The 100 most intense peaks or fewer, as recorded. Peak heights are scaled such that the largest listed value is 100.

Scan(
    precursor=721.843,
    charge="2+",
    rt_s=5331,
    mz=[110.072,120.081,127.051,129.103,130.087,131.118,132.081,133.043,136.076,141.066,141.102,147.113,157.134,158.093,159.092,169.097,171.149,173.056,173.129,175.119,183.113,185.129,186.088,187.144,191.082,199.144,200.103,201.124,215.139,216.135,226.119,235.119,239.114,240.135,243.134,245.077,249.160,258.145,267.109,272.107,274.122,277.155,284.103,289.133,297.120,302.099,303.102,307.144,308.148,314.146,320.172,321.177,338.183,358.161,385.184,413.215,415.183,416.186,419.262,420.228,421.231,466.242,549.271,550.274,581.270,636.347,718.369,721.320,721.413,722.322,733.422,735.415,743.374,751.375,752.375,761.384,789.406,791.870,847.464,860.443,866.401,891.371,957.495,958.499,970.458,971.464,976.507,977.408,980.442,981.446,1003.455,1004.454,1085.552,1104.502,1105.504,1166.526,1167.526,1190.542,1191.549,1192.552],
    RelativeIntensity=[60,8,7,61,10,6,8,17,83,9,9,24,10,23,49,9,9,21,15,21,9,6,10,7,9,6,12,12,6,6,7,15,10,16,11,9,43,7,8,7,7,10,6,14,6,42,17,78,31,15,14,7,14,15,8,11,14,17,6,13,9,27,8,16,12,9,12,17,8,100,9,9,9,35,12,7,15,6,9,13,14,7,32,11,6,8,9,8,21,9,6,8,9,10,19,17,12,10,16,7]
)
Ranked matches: {"IYWNDGLDQYR": "near certain"}
Modifications: none
Elemental formula: C66H91N17O20
Monoisotopic mass: 1441.6626 Da
Cleavages seen: 8 of 10
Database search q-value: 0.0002
From protein: Bifunctional 3'-phosphoadenosine 5'-phosphosulfate synthase 1 (Papss1, Q60967)
Location: 387-397
Residues whose order the peaks leave open: I1-Y2, G6-L7
Peak labels: 175.119 (y(1)), 338.183 (y(2)), 466.242 (y(3)), 581.270 (y(4)), 751.375 (y(6)), 866.401 (y(7)), 980.442 (y(8)), 1166.526 (y(9)), 277.155 (b(2)), 1105.504 (b(9)), 158.093 (y(1)-NH3), 320.172 (y(2)-H2O), 249.160 (a(2)), 136.076 (immonium Y), 159.092 (immonium W), 321.177 (y(2)-H2O iso1), 752.375 (y(6) iso1), 981.446 (y(8) iso1), 1167.526 (y(9) iso1)

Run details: Organism: Mus musculus. Sample conditions: strain: C57BL/6J; material: isolated lung alveolar type 2 cells; genotype: Sftpc I73T knock-in with Emc3 deletion in AT2 cells (I73T/CreERT;Emc3 flox/flox). Proteins were subjected to digestion with trypsin. Fragment spectra were generated by HCD and measured on Q Exactive HF.